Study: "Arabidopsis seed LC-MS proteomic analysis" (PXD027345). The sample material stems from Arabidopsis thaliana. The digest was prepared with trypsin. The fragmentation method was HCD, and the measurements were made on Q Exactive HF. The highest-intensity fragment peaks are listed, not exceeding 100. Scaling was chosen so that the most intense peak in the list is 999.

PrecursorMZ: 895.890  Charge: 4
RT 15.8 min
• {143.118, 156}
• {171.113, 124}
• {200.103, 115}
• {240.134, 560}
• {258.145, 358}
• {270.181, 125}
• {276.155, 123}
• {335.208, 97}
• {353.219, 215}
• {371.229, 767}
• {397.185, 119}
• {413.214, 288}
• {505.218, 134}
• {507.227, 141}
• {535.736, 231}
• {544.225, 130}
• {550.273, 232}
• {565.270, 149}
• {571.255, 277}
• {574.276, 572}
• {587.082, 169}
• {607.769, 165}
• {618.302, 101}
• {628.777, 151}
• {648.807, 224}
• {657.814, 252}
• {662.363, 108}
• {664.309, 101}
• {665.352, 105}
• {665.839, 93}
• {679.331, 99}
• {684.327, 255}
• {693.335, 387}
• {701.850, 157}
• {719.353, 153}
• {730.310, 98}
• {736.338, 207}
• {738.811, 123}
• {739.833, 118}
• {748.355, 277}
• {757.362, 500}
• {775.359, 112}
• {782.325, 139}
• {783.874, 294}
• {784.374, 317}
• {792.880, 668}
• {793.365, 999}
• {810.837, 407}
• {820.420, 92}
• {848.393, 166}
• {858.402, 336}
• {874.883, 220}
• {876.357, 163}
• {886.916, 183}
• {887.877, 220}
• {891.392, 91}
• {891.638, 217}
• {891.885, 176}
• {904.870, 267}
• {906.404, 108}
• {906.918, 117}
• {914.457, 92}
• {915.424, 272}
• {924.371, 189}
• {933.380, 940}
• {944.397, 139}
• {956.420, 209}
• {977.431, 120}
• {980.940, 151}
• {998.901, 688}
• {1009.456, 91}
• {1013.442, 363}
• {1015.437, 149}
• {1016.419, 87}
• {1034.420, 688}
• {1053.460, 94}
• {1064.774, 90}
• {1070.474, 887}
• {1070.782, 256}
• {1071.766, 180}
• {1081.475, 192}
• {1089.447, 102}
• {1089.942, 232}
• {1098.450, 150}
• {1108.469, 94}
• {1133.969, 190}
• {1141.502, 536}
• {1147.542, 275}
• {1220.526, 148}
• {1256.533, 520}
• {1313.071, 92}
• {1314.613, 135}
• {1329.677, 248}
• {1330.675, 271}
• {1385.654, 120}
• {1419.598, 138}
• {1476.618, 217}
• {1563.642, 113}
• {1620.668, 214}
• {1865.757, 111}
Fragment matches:
200.103: int. QA
240.134: b2-H2O
258.145: b2
276.155: y2
353.219: b3-H2O
371.229: b3
397.185: y7++
413.214: y3
507.227: y9++
535.736: y10++
544.225: int. PGHHD
550.273: y4
565.270: b10++
571.255: y11++
628.777: y12++
648.807: b12-H2O++
657.814: b12++
662.363: b6
684.327: b13-H2O++
693.335: b13++
736.338: y6
738.811: y14++
748.355: b14-H2O++
757.362: b14++
775.359: y7-H2O
782.325: y15++
783.874: b15-H2O++
784.374: b15-NH3++
792.880: b15++
793.365: y7
810.837: y16++
858.402: b16++
876.357: y17++
886.916: b17++
891.392: precursor-H2O++++
891.638: precursor-NH3++++
891.885: precursor-NH3++++ 13C
904.870: y18++
906.918: b18-NH3++
914.457: b8
915.424: b18++
924.371: y19-H2O++
933.380: y19++
956.420: y8
980.940: b19++
998.901: y20++
1009.456: b20++
1013.442: y9
1034.420: y21++
1070.474: y10
1070.782: y32+++
1081.475: b22++
1089.447: y22-H2O++
1089.942: y22-NH3++
1098.450: y22++
1108.469: y33+++
1133.969: y23++
1141.502: y11
1220.526: b24++
1256.533: y12
1313.071: b27++
1314.613: b12
1385.654: b13
1419.598: y13
1476.618: y14
1563.642: y15
1620.668: y16
1865.757: y19
Ranking: {"EKLPGHHDQSGQAQAMGGMGSGYDAGGYGGEHHEK": 0.99}
Modifications: none; Formula: C148H218N48O53S2; Matched intensity: 79%; Cleavages seen: 26 of 34; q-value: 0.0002; Protein: Dehydrin Rab18 (RAB18, P30185); Species: Arabidopsis thaliana; Precursor neutral mass: 3579.531 Da; Residues the ladder does not order: E1-K2, P4-H6, H7-D8, Q9-S10, G11-Q12, G30-E31, E34-K35